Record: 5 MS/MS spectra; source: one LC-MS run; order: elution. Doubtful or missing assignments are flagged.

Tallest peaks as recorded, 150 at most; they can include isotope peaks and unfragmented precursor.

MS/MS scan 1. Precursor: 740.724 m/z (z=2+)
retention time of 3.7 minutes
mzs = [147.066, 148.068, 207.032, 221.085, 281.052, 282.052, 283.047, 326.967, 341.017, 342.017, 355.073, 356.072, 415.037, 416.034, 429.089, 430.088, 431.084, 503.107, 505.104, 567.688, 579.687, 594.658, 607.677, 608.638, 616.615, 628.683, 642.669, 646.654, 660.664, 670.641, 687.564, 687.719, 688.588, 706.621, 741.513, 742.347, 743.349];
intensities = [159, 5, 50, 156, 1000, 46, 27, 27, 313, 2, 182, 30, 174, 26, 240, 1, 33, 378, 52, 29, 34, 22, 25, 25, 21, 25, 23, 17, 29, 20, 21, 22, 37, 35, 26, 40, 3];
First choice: none found

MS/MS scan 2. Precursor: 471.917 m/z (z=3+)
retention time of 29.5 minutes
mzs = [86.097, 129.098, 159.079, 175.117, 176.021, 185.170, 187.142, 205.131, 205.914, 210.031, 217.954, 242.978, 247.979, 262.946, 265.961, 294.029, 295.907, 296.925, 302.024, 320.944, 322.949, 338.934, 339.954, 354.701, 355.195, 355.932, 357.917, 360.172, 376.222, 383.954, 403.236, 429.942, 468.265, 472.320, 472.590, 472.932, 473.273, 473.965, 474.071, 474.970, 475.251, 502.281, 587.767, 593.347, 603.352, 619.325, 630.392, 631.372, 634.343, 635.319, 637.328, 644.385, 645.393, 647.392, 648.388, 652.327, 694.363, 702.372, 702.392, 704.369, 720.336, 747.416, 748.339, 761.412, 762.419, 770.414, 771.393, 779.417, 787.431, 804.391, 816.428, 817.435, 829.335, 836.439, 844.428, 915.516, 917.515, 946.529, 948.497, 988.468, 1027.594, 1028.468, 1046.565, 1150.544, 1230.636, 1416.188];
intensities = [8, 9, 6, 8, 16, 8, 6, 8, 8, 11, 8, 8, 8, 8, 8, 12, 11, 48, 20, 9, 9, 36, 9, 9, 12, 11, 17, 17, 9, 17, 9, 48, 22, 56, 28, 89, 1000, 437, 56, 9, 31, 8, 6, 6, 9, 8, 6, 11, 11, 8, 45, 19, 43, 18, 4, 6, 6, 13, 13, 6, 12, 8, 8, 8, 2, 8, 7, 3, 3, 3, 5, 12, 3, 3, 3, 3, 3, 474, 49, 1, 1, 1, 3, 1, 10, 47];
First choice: not identified

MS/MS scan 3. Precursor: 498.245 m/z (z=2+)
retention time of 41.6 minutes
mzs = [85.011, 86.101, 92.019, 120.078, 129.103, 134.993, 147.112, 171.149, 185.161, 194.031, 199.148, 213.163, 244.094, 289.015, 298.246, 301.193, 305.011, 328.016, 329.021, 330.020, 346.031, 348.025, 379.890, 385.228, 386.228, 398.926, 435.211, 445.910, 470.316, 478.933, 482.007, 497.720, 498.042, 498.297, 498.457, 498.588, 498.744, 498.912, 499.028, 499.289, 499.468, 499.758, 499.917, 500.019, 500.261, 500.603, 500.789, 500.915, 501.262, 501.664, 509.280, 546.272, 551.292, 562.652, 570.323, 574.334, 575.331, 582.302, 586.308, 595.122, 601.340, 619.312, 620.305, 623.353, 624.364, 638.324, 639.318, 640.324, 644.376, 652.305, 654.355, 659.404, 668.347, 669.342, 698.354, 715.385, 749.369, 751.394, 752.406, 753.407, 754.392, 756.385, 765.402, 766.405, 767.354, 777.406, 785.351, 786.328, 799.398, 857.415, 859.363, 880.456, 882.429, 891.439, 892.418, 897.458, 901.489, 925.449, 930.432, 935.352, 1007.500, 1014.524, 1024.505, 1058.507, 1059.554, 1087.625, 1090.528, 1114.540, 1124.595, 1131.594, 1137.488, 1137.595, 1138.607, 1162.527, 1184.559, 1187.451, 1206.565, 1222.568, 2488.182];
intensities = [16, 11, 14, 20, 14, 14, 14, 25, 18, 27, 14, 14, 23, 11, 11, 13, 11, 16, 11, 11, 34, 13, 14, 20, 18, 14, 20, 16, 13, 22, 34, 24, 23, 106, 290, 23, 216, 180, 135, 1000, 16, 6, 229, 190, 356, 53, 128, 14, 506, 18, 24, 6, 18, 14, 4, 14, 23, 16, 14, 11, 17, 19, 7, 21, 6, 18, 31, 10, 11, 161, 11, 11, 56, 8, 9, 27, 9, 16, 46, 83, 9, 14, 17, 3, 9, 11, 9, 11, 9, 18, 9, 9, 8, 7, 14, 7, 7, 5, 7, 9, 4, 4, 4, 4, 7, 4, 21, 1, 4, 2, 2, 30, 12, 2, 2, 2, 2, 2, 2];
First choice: none found

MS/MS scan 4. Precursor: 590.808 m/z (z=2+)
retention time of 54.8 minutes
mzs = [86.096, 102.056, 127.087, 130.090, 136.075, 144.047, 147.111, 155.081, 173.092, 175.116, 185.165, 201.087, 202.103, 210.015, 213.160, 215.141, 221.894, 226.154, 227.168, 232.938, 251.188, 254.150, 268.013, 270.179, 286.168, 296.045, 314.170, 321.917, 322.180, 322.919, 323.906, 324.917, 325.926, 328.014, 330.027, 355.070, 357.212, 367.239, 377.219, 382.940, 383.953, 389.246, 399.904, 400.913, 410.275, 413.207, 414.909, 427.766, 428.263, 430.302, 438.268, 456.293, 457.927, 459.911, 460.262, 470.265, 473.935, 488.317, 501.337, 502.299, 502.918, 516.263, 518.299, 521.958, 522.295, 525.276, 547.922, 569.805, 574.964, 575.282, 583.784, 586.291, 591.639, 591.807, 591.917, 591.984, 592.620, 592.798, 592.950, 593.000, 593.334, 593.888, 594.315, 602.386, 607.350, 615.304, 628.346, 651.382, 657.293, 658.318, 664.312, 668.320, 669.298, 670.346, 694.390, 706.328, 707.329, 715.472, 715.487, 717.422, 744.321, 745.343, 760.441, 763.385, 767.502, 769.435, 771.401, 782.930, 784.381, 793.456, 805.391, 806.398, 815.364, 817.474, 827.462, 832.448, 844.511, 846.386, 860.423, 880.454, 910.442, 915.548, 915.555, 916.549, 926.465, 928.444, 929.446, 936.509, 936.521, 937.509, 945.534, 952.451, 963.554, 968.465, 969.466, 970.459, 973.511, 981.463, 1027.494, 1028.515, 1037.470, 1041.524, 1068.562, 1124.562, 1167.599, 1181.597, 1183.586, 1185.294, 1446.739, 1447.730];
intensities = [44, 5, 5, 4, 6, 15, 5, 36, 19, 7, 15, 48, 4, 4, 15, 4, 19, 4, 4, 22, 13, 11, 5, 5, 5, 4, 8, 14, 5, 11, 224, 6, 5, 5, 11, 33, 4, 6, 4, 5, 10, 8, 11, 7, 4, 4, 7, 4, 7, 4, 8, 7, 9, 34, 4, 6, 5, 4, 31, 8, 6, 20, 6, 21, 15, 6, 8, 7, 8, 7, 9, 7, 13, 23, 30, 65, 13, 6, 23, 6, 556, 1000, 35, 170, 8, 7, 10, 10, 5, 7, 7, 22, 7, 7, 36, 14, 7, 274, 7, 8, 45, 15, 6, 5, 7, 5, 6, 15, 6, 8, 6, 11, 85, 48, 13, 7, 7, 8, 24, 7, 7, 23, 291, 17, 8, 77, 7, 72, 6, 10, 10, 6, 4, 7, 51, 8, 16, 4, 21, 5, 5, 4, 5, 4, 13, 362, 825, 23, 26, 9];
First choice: no reliable match

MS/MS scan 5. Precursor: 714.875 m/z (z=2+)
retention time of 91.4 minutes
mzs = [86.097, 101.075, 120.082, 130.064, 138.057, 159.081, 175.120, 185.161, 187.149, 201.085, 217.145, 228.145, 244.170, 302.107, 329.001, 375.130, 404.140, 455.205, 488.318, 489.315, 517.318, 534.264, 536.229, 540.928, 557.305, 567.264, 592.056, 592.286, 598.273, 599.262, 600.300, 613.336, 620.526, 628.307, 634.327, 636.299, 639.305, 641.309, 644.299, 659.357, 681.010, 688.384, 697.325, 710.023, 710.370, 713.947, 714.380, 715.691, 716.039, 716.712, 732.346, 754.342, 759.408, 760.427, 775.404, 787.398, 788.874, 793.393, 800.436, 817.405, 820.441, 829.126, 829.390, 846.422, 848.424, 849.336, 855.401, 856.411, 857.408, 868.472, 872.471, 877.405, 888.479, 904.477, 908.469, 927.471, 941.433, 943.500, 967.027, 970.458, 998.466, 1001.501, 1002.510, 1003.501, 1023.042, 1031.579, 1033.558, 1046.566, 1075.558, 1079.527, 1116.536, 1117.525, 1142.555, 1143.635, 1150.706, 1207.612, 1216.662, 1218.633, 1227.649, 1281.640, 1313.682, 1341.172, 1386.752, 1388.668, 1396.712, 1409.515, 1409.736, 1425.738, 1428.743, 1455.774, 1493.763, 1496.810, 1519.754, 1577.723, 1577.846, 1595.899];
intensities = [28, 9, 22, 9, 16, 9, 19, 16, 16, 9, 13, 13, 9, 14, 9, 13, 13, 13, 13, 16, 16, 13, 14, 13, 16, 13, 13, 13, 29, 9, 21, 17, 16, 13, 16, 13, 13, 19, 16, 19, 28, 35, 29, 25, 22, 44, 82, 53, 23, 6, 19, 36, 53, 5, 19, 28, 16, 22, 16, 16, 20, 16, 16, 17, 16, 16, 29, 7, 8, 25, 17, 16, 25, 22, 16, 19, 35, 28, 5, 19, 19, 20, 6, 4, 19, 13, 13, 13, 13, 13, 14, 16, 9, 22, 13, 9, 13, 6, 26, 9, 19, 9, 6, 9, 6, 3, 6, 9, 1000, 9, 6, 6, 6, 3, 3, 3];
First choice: unassigned

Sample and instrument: The material is from Pseudomonas fluorescens. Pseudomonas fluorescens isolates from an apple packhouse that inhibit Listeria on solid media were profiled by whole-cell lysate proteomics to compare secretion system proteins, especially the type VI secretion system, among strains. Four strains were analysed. Sample conditions: material: cells; medium: BHI broth; time: 24 h growth; extract: whole-cell lysate, tryptic digest. Proteolysis was carried out with trypsin. Acquired on TripleTOF 6600.